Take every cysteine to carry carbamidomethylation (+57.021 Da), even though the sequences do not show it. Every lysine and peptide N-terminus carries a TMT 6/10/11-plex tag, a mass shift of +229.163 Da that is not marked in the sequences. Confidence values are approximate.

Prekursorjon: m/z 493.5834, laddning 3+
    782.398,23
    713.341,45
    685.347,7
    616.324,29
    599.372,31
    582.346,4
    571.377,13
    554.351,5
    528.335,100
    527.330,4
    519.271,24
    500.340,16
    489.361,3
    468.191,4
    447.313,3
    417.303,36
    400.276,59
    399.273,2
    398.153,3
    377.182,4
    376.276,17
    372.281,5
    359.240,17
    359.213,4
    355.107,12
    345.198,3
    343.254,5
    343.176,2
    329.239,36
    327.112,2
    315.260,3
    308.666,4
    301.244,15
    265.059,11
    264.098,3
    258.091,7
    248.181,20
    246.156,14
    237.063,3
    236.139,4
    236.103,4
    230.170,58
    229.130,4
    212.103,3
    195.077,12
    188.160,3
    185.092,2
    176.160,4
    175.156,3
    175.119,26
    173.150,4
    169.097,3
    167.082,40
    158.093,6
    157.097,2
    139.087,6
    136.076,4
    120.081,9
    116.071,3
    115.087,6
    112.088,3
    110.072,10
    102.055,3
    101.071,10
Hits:
1. VAQAPS(+79.97)PCIAR, secure
Molecular formula: C57[13C]4H105N17[15N]O20PS
Precursor mass error: -2.1 ppm
Explained intensity: 64%
Neutral mass: 1477.728 Da
Explained peaks: 101.071 immonium Q, 112.088 immonium R-NH3, 158.093 y1-NH3, 169.097 internal AP, 175.119 y1, 229.130 y2-NH3, 230.170 cleaved tag, 237.063 internal PS(+79.97)-CO, 246.156 y2, 258.091 internal PC, 265.059 internal PS(+79.97), 301.244 a1, 308.666 y5++, 329.239 b1, 343.176 y6-H3PO4++, 359.240 y3, 372.281 a2, 400.276 b2, 500.340 a3, 519.271 y4, 528.335 b3, 571.377 a4, 582.346 b4-NH3, 599.372 b4, 616.324 y5, 685.347 y6-H3PO4, 782.398 y7-H3PO4

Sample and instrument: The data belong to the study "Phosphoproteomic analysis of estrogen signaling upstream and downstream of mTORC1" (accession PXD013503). Material from Homo sapiens was analysed. The sample: strain: MCF-7; material: cells; mixed conditions: estrogen; estrogen plus rapamycin. Spectra from Q Exactive.